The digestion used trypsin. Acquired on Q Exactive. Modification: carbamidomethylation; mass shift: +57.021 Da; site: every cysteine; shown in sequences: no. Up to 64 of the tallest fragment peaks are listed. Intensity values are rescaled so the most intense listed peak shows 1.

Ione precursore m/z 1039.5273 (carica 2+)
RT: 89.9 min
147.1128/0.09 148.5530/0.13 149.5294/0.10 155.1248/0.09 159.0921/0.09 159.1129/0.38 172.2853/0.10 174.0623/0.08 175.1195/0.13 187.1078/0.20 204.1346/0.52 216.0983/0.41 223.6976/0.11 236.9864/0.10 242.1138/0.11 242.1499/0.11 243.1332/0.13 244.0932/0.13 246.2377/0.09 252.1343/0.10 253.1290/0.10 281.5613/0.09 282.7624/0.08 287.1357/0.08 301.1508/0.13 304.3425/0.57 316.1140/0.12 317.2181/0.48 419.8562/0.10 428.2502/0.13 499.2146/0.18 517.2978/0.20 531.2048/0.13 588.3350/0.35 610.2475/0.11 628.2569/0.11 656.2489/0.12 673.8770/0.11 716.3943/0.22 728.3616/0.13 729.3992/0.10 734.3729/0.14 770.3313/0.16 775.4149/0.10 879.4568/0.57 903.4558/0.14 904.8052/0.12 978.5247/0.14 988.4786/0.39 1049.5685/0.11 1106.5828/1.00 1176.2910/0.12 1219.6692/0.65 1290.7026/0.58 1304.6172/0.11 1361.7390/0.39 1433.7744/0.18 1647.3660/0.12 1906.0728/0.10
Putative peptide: SVNTDEAAALGAVYQAAELGK (prob. 99%)
Modifications: none
Chemical formula: C89H144N24O33
Calculated monoisotopic mass: 2077.0328 Da
Cleavages seen: 15 of 20
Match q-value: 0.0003
Measured neutral mass: 2077.040 Da
Order taken from the database: S1-V2, T4-A7, A17-E18
Assigned peaks: y1 147.1128; a2 159.1129; b2 187.1078; y2 204.1346; internal NT 216.0983; internal ALG 242.1499; internal EL 243.1332; b3 301.1508; internal DEA 316.1140; y3 317.2181; y4-H2O 428.2502; b5-H2O 499.2146; y5 517.2978; y6 588.3350; b6-H2O 628.2569; y7 716.3943; b8-H2O 770.3313; y8 879.4568; y9 978.5247; y10 1049.5685; y11 1106.5828; y12 1219.6692; y13 1290.7026; y14 1361.7390